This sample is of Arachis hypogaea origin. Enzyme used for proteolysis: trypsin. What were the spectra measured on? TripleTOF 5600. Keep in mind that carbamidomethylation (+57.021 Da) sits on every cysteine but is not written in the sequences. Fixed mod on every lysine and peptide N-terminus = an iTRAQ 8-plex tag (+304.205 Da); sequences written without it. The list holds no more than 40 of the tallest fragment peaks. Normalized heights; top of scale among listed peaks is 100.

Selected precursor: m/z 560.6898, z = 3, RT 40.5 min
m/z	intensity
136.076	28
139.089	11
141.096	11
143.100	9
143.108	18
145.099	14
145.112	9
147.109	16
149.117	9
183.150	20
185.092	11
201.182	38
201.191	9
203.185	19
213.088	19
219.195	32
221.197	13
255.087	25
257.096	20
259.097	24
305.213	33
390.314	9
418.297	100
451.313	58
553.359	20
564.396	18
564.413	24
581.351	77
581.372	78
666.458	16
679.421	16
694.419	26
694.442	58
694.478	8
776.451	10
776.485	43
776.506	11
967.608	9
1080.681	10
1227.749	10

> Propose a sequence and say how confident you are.
- IYIPLPDLK | high

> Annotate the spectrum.
imm. Y at 136.08 | b1 at 418.30 | y1 at 451.31 | a2 at 553.36 | y2 at 564.40 | b2 at 581.35 | a3 at 666.46 | y3 at 679.42 | b3 at 694.44 | y4 at 776.49

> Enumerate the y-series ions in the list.
y1, y2, y3 and y4.